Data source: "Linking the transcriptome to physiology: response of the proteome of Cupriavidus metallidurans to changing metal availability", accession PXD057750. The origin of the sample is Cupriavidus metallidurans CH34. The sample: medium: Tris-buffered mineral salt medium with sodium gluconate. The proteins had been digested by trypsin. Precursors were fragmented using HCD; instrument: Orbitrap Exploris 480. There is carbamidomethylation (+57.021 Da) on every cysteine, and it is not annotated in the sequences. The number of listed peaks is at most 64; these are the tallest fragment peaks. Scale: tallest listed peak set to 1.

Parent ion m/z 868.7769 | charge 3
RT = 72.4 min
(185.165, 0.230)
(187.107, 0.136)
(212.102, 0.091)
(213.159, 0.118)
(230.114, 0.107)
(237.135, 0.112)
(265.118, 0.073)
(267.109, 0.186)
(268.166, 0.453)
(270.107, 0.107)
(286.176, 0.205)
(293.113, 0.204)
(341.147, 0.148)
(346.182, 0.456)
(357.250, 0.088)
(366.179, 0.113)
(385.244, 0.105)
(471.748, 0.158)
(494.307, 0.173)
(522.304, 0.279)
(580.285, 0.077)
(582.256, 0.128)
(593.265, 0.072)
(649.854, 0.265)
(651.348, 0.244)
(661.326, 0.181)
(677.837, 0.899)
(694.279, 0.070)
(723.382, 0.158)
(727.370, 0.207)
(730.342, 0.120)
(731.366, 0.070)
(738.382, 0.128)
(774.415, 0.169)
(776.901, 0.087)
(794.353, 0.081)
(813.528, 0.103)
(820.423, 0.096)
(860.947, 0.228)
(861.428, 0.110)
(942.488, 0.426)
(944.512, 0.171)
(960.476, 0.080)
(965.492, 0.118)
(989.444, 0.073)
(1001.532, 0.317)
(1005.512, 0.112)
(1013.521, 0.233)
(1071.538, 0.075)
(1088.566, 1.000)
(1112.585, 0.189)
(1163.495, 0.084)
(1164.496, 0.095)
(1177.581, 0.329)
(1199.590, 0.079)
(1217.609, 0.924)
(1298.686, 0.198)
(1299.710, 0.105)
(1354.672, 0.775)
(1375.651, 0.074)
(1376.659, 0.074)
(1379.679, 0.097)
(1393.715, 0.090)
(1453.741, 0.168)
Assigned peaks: 942.488 y8 | 471.748 y8^2+ | 1013.521 y9 | 1112.585 y10 | 1298.686 y12 | 649.854 y12^2+ | 213.159 b2 | 1005.512 b9 | 1177.581 b11 | 580.285 b11-H2O^2+ | 1375.651 b13-H2O | 185.165 a2 | 1376.659 b13-H2O isotope
Interpretation: IVPNHETDVTAESVVAPNEVEQVK
Estimated confidence: 0.90
Runners-up: none in contention
Chemical formula: C112H182N30O41
Precursor mass error: +0.4 ppm
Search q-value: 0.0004
From protein: Phosphoribosylaminoimidazole-succinocarboxamide synthase (purC, Q1LR36)
Peptide ends: one end was not made by the enzyme
Stretches of unproven order: I1-V2, P3-V9, T10-A11, S13-V14, P17-K24